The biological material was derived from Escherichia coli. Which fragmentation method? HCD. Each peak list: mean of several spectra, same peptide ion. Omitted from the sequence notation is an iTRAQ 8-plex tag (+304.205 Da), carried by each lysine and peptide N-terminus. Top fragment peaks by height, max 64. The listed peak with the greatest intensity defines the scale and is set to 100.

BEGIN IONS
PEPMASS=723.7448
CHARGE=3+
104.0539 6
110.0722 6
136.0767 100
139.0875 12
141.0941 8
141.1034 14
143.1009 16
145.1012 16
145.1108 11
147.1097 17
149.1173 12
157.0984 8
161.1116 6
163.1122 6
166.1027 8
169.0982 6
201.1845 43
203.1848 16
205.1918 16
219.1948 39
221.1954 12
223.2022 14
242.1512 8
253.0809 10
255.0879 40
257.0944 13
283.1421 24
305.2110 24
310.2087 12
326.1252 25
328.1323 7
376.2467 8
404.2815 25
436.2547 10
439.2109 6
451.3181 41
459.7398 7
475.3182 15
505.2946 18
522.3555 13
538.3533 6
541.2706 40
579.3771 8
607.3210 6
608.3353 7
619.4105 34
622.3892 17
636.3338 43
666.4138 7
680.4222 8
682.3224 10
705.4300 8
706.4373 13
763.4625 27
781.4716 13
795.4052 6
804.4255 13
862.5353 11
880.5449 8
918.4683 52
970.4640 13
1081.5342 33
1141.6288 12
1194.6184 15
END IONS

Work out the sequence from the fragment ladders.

The 3+ precursor at m/z 723.7448 corresponds to a neutral mass of 2168.213 Da.

From the C-terminus, the y series, with water plus one proton (19.018) as its origin:
y1 451.3181: +432.3003 = K(+304.21)
y2 522.3555: +71.0374 = A
y3 619.4105: +97.0550 = P
y4 706.4373: +87.0268 = S
y5 763.4625: +57.0252 = G
y6 862.5353: +99.0728 = V
Intact peptide (MH+) less the final y ion: 1306.68 = a stretch that the mass alone does not identify

b ladder (N-terminus first), start = proton (1.007):
b1 376.2467: +375.2394 = A with the terminal +304.21
b2 505.2946: +129.0479 = E
b3 636.3338: +131.0392 = M
b5 804.4255: +168.0917 = a gap that may be A + P (this step gives no order)
b6 918.4683: +114.0428 = N
b7 1081.5342: +163.0659 = Y
b8 1194.6184: +113.0842 = L/I

b 1194.6184 plus y 862.5353 differs from the neutral mass plus two protons by 113.07 = L/I

That gives AEM[gap 168.0917]NYLLVGSPAK; these steps do not settle the rest. L = Leu or Ile.

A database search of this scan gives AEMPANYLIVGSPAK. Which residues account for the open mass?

168.0917 Da is PA, whose residues add up to 168.090.
The peptide's calculated mass is 2168.212 Da.

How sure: confident, 99%
Assignments:
imm M	104.0539
imm Y	136.0767
int PAN	283.1421
whole tag	305.2110
y3++	310.2087
b1	376.2467
y1	451.3181
b2	505.2946
y2	522.3555
a3	608.3353
y3	619.4105
b3	636.3338
y4	706.4373
y5	763.4625
b5	804.4255
y6	862.5353
b6	918.4683
b7	1081.5342
b8	1194.6184